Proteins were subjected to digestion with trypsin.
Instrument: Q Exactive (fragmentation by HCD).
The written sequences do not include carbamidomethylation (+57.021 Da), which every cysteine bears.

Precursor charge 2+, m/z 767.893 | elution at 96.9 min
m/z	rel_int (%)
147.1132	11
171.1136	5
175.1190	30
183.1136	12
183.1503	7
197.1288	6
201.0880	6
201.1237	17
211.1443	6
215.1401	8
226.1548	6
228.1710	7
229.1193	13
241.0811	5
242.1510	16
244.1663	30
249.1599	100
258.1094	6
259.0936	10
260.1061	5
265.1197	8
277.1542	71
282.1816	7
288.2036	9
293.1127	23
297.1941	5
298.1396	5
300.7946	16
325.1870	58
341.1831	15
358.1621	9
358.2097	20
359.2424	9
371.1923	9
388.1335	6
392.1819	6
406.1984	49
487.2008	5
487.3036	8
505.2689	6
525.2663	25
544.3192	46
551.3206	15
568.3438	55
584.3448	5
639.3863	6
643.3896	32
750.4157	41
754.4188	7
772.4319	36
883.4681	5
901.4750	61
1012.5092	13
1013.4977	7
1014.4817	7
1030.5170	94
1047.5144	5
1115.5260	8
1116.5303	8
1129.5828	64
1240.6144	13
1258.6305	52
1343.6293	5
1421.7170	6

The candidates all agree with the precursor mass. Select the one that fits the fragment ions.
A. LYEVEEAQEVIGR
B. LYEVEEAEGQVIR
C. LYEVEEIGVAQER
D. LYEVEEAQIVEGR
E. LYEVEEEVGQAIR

E (LYEVEEEVGQAIR). Number of matched b and y ions: 10 for A, 11 for B, 10 for C, 10 for D and 14 for E.

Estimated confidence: 99%
Fragment matches: 175.1190 y(1); 201.1237 internal EV-CO; 229.1193 internal EV; 241.0811 internal EE-H2O; 249.1599 a(2); 259.0936 internal EE; 265.1197 internal YE-CO; 277.1542 b(2); 288.2036 y(2); 293.1127 internal YE; 358.1621 internal EVE; 359.2424 y(3); 388.1335 internal EEE; 392.1819 internal YEV; 406.1984 b(3); 487.2008 internal EVEE; 487.3036 y(4); 505.2689 b(4); 544.3192 y(5); 643.3896 y(6); 754.4188 y(7)-H2O; 772.4319 y(7); 883.4681 y(8)-H2O; 901.4750 y(8); 1012.5092 y(9)-H2O; 1013.4977 y(9)-NH3; 1030.5170 y(9); 1129.5828 y(10); 1240.6144 y(11)-H2O; 1258.6305 y(11); 1343.6293 b(12)-NH3